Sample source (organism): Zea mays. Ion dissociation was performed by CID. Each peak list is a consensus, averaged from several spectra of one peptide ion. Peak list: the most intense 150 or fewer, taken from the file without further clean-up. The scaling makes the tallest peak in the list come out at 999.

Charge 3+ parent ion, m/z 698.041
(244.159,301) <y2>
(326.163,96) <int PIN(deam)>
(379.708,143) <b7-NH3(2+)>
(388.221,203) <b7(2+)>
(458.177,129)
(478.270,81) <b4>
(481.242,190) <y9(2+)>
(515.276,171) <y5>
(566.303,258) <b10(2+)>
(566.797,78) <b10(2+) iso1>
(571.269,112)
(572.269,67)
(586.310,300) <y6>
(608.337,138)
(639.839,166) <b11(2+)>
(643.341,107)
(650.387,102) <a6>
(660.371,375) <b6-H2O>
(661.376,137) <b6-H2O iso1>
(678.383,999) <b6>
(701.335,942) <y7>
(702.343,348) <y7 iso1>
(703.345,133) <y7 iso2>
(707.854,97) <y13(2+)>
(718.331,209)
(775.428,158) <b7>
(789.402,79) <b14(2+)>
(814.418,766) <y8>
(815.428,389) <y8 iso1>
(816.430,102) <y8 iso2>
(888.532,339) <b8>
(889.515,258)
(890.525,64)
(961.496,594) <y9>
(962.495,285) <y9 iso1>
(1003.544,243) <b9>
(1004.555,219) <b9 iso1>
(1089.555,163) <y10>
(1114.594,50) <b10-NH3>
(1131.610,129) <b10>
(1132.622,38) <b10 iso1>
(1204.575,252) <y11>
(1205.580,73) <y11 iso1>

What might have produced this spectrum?
QIHVSLPIN(deam)QFLDAGVDPK
ID confidence: 0.95
Alternative assignments: -

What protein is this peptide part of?
Photosystem I P700 chlorophyll a apoprotein A1 (psaA, P04966), residues 215 to 233.

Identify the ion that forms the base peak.
The ion b6 accounts for m/z 678.383: the first 6 residues (QIHVSL), charge 1+.